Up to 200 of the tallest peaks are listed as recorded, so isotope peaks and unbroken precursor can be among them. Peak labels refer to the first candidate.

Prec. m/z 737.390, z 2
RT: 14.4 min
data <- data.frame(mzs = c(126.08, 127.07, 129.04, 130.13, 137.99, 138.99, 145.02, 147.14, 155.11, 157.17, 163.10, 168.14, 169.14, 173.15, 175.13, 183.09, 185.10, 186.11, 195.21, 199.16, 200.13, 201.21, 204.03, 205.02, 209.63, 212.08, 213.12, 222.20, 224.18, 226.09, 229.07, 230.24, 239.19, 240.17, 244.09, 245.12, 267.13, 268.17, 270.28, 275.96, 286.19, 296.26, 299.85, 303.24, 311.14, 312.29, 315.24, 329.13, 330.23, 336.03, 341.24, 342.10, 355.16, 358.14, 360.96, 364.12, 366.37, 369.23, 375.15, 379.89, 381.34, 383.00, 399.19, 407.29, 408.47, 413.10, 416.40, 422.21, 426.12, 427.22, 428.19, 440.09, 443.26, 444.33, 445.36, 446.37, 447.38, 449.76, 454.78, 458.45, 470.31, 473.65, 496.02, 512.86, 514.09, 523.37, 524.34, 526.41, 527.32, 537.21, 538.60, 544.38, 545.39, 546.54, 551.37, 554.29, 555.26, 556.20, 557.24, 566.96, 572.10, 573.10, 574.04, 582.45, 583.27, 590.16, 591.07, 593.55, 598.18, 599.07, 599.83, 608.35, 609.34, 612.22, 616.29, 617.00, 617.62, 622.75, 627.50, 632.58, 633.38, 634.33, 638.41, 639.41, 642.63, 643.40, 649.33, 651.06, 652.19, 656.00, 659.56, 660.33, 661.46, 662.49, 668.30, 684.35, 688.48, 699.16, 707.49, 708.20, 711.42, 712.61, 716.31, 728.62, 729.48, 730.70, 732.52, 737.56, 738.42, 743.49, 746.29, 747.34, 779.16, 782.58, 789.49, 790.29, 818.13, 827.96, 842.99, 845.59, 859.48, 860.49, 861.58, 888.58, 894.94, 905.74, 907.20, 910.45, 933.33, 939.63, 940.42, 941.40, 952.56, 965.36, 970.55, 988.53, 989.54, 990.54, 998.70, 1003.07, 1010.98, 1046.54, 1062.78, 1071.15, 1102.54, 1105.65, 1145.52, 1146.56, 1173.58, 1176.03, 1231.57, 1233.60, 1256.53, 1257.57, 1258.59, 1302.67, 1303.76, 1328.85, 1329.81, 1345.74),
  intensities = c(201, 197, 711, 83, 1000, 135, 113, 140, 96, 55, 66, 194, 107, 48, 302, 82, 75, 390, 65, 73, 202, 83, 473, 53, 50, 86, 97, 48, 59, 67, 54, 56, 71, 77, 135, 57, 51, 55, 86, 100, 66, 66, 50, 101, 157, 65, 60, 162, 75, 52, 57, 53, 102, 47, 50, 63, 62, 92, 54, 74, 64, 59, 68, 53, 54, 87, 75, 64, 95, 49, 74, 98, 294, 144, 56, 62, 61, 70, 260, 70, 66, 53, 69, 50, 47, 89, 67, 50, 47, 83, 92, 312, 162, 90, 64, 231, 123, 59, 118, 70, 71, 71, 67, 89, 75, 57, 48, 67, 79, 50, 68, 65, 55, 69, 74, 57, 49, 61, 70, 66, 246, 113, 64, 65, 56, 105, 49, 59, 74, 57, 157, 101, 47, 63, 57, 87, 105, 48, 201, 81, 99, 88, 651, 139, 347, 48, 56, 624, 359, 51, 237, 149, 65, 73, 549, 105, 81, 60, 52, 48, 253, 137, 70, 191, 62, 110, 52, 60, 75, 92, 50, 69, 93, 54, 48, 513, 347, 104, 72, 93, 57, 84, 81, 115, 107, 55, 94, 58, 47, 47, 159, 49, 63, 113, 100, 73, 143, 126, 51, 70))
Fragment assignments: 988.53 y8+ | 989.54 y8+ isotope | 544.38 y4+ | 175.13 y1+ | 859.48 y7+ | 746.29 y6+ | 200.13 b2+ | 329.13 b3+ | 311.14 b3-H2O+ | 747.34 y6+ isotope | 728.62 prec-H2O++ | 860.49 y7+ isotope | 1257.57 y10-NH3+ | 303.24 y2+ | 1258.59 y10-NH3+ isotope | 711.42 b6-NH3+ | 1145.52 y9+ | 183.09 b2-NH3+ | 1345.74 y11+ | 286.19 y2-NH3+ | 1146.56 y9+ isotope | 970.55 y8-H2O+
Proposed peptides: {"KAER[+0.9840]ELSDQIQR": "likely", "KAERELSDQ[+0.9840]IQR": "long shot"}
Observed mass: 1472.765 Da

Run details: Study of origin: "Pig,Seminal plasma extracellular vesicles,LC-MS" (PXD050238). Organism of origin: Sus scrofa domesticus. Digestion of the proteins employed trypsin. The instrument in this experiment was Orbitrap Fusion; ions were fragmented by HCD. Fragment m/z values are accurate only to about 0.5.